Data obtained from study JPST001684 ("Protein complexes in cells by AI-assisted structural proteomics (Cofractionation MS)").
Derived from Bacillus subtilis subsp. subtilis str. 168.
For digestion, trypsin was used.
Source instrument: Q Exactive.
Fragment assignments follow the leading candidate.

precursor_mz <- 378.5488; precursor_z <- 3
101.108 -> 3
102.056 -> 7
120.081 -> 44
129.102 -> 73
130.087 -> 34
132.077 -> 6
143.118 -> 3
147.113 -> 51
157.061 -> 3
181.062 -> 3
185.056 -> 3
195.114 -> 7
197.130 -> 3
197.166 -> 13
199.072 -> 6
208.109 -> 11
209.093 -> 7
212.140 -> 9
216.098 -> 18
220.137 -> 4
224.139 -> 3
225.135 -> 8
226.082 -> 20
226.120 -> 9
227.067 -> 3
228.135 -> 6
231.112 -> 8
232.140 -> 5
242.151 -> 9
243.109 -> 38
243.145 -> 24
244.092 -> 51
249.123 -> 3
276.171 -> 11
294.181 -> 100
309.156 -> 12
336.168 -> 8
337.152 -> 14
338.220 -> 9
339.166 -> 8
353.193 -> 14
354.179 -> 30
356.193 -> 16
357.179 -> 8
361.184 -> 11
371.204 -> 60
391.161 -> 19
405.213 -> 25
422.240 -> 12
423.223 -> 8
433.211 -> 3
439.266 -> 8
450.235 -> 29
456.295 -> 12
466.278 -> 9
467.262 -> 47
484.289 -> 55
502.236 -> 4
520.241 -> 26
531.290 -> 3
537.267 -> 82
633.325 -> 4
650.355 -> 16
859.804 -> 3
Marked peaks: a1 = 101.108 | imm. E = 102.056 | imm. F = 120.081 | y1-H2O = 129.102 | y1-NH3 = 130.087 | y1 = 147.113 | int NE-CO = 216.098 | b2-H2O = 225.135 | int NE-H2O = 226.082 | b2-NH3 = 226.120 | int IN = 228.135 | int QL = 242.151 | int NQ = 243.109 | b2 = 243.145 | int NE = 244.092 | y2-H2O = 276.171 | y2 = 294.181 | int INE-H2O = 339.166 | b3-H2O = 353.193 | b3-NH3 = 354.179 | int NQL = 356.193 | int INE = 357.179 | b3 = 371.204 | int NEF = 391.161 | y3-H2O = 405.213 | y3 = 423.223 | a4 = 456.295 | b4-H2O = 466.278 | b4-NH3 = 467.262 | b4 = 484.289 | y4-NH3 = 520.241 | y4 = 537.267 | y5-NH3 = 633.325 | y5 = 650.355
Plausible peptides:
  KNQLINEFK (firm, 99%)
Chemical formula: C51H84N14O15
Calculated monoisotopic mass: 1132.6241 Da
Precursor error: +0.5 ppm
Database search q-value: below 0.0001
Protein: Small ribosomal subunit protein uS15 (rpsO, P21473)
Residues whose order the peaks leave open: K1-N2